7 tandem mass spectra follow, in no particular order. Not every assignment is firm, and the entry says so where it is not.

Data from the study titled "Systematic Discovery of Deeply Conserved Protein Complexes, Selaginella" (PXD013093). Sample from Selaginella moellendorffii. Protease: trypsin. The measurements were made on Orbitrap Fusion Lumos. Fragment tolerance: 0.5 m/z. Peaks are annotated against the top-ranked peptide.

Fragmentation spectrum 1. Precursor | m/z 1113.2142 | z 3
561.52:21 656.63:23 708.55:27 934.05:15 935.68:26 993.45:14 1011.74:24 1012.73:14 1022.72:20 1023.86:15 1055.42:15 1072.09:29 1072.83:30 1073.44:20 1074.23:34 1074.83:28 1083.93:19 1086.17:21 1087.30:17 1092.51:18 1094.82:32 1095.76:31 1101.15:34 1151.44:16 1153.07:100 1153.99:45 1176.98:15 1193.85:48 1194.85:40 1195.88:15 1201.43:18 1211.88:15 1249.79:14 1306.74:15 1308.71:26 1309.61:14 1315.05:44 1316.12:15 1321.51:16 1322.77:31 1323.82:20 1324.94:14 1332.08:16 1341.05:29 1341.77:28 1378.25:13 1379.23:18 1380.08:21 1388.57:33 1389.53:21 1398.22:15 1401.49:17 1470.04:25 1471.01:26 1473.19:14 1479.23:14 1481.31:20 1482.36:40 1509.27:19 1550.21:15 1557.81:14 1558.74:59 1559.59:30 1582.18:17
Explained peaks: 561.52 [y4], 708.55 [y5 +F], 935.68 [y7 +NL], 1022.72 [y8 +S], 1193.85 [y10 +GN], 1322.77 [y11 +E], 1341.05 [y23^2], 656.63 [b5], 934.05 [b16^2], 1072.09 [b18^2 +FE], 1201.43 [b21^2 +GNS], 1315.05 [b23^2 +NL], 1388.57 [b24^2 +F], 1481.31 [b25^2 +W], 1023.86 [y8+i], 1194.85 [y10+i], 1323.82 [y11+i]
Sequence: KEWVLPEIDNDDIVSLFEGNSNLFWAER with an M+2 precursor (0.55); else KEWVLPEIDNDDIVSLFEGN[Deamidated]SNLFWAER with an M+1 precursor (0.25)
Deamidation and a 13C precursor both add about 1 Da.

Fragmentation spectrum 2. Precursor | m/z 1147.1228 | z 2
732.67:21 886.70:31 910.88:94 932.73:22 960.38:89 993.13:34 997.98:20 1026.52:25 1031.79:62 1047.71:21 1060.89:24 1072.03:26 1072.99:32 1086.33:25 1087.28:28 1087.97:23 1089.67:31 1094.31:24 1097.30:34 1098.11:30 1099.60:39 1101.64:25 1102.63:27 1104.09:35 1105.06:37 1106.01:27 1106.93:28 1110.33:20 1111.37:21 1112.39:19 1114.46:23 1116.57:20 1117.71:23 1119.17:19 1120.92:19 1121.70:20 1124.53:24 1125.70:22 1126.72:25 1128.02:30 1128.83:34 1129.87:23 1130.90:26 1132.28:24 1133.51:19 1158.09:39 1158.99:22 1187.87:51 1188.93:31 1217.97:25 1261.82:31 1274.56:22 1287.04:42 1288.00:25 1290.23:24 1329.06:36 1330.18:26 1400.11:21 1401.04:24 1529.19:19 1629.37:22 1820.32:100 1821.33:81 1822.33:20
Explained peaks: 732.67 [y7], 932.73 [y9 +AE], 1031.79 [y10 +V], 1130.90 [y11 +V], 1187.87 [y12 +G], 1287.04 [y13 +V], 1400.11 [y14 +I], 1529.19 [y15 +E], 1820.32 [y18 +PGH], 910.88 [y18^2], 960.38 [y19^2 +V], 1261.82 [b12], 1087.97 [b10-H2O], 1188.93 [y12+i], 1288.00 [y13+i], 1821.33 [y18+i]
Sequence: YPIVPGHEIVGVVAEVGSNVTR with an M+1 precursor (0.85)
Bonds covered: 10 of 21

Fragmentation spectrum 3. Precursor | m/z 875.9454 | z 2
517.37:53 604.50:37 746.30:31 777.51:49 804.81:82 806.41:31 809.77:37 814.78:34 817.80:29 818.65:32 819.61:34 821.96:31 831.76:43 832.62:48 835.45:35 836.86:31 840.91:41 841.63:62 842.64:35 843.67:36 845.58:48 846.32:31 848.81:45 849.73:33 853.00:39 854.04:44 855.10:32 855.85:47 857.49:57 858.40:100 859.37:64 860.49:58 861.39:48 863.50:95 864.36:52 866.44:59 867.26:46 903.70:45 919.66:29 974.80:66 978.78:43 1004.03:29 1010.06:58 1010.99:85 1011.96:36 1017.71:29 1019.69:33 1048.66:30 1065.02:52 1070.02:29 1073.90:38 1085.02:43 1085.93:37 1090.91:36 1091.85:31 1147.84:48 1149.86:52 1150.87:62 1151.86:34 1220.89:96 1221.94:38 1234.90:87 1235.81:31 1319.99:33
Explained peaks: 517.37 [y4], 604.50 [y5 +S], 832.62 [y7 +EV], 903.70 [y8 +A], 974.80 [y9 +A], 1073.90 [y10 +V], 1220.89 [y11 +F], 1319.99 [y12 +V], 777.51 [b7], 919.66 [b9 +AA], 1048.66 [b10 +E], 1147.84 [b11 +V], 1234.90 [b12 +S], 1221.94 [y11+i], 1235.81 [b12+i]
Sequence: GM[Oxidation]NLVFVAAEVSPWSK (0.99)
Bonds covered: 9 of 15 | Termini: one end was not made by the enzyme

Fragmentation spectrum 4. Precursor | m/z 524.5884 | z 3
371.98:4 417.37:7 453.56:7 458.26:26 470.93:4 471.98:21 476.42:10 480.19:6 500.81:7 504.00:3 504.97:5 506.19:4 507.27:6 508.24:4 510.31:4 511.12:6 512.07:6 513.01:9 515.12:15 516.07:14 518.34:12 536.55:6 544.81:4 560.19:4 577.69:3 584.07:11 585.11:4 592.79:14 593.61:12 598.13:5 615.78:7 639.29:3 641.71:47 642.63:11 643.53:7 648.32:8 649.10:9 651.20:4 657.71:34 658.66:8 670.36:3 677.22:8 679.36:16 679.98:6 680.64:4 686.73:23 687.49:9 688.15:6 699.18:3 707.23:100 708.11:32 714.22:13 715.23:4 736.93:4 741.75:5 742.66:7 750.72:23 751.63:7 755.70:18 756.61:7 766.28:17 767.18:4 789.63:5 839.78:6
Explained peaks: 641.71 [y10^2], 707.23 [y11^2 +M], 750.72 [y12^2 +S], 584.07 [y9^2 or b10^2], 518.34 [precursor-H2O^3]
Sequence: ASMDFFELPKEEK with an M+1 precursor (0.98)
Bonds covered: 3 of 12

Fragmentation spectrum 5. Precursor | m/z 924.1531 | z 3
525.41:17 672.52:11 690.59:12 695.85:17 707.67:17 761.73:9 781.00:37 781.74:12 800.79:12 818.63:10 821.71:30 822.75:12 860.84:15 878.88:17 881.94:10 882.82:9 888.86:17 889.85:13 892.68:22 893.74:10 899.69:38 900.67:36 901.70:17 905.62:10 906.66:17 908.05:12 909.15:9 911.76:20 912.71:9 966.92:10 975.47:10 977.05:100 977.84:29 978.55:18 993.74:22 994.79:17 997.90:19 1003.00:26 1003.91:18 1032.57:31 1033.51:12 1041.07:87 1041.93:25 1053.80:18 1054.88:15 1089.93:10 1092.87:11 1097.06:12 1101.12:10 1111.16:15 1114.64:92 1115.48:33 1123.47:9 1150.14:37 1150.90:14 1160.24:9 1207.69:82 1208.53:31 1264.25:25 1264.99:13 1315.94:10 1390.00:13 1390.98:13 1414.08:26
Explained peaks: nothing assigned
Sequence: no confident match

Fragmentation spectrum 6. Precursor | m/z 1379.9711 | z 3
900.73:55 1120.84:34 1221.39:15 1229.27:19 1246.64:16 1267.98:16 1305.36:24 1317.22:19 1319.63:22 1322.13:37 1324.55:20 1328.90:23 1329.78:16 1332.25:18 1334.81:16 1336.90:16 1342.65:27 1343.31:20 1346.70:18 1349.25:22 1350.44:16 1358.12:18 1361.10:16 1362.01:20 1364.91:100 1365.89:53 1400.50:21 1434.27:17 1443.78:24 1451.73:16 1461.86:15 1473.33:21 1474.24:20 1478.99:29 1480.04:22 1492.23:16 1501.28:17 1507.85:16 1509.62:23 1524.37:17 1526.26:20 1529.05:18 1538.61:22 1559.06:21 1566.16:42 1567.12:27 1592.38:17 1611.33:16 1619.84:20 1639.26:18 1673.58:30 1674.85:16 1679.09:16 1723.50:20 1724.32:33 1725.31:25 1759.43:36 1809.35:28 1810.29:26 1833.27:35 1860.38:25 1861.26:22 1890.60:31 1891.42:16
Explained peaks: 900.73 [y9], 1120.84 [y11 +GY], 1267.98 [y12 +F], 1364.91 [y13 +P], 1443.78 [y27^2], 1559.06 [y29^2 +DD], 1673.58 [y31^2 +TQ], 1759.43 [y33^2 +AT], 1538.61 [b29^2], 1619.84 [b30^2 +Y], 1833.27 [b35^2], 1890.60 [b36^2 +D], 1461.86 [y14-H2O], 1221.39 [b23-H2O^2], 1365.89 [y13+i]
Sequence: SAIM[Oxidation]TTATTQDDEKEGILDYDGSLSN[Deamidated]PFGYGAGQIDPSR (0.40); else SAIM[Oxidation]TTATTQ[Deamidated]DDEKEGILDYDGSLSNPFGYGAGQIDPSR (0.10); else SAIM[Oxidation]TTATTQDDEKEGILDYDGSLSNPFGYGAGQIDPSR with an M+1 precursor (0.05)

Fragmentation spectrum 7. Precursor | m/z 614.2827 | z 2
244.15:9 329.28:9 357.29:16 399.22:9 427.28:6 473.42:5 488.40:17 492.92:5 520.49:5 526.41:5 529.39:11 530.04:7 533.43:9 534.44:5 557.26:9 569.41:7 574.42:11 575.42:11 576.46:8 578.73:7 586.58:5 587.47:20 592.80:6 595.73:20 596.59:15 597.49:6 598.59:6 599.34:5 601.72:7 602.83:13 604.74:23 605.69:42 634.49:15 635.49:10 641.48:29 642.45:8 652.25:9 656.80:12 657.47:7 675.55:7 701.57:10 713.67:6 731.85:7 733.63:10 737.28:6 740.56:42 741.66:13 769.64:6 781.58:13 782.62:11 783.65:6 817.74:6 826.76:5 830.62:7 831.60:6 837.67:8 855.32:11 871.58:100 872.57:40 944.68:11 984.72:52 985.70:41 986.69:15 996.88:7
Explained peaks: 526.41 [y4], 641.48 [y5 +D], 740.56 [y6 +V], 871.58 [y7 +M], 984.72 [y8 +I], 492.92 [y8^2], 244.15 [b3 +N[Deamidated]GA], 357.29 [b4 +I], 488.40 [b5 +M], 587.47 [b6 +V], 569.41 [b6-H2O], 329.28 [a4], 605.69 [precursor-H2O^2], 642.45 [y5+i], 741.66 [y6+i], 872.57 [y7+i], 985.70 [y8+i]
Sequence: N[Deamidated]GAIMVDEYSK (0.95)
Bonds covered: 5 of 10